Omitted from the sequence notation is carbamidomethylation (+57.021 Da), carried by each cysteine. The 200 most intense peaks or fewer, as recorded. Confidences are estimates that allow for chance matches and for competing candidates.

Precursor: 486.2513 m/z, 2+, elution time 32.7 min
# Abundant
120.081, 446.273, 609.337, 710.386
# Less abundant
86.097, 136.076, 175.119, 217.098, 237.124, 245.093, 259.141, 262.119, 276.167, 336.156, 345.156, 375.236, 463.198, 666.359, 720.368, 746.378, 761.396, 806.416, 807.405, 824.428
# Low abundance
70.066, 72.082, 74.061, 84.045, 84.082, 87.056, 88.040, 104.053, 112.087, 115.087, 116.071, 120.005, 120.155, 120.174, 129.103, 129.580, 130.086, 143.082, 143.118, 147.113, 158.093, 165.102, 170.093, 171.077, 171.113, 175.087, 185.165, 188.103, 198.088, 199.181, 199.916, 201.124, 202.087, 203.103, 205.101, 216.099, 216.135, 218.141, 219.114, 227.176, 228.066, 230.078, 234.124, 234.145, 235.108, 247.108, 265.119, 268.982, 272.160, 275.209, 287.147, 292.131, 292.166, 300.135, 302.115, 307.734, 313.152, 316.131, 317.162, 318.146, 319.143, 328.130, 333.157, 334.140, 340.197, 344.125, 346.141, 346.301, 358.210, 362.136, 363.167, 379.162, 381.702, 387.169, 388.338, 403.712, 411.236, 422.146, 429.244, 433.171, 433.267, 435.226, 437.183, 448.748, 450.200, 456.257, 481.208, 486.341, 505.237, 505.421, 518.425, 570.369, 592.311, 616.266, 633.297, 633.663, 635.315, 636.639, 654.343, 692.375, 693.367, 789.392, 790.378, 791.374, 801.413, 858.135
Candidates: {"FNTYAVTR": "confident"}
PTMs: none
Chemical formula: C44H66N12O13
Theoretical neutral mass: 970.4872 Da
Share of listed intensity explained: 75%
Cleavages seen: 7 of 7
Peak annotations: immonium F (120.081), y4 (446.273), y6 (710.386), y5 (609.337), b2 (262.119), y7 (824.428), y3 (375.236), y1 (175.119), b2-17 (245.093), y7-17 (807.405), y2-17 (259.141), y2 (276.167), immonium Y (136.076), b3-18 (345.156), TYA internal (336.156), TY-28 internal (237.124), y7-18 (806.416), y4-17 (429.244), y3-17 (358.210), a2 (234.124), immonium V (72.082), b3 (363.167), TY internal (265.119), y7-18^2 (403.712), immonium N (87.056), YA internal (235.108), NT internal (216.099), y6-18 (692.375), immonium T (74.061), TY-18 internal (247.108), VT internal (201.124), TYA-18 internal (318.146), b3-17 (346.141), NT-28 internal (188.103), y1-17 (158.093), y5-17 (592.311), NTYA internal (450.200), TYAV internal (435.226), NT-18 internal (198.088), immonium R-17 (112.087), AV-28 internal (143.118), AVT internal (272.160), AV internal (171.113), NTY internal (379.162)

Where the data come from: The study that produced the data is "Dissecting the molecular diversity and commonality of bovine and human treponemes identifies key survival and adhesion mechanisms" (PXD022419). Sample details: organism: Treponema phagedenis; material: cell pellet. Proteins were subjected to digestion with trypsin. These spectra were measured on Q Exactive.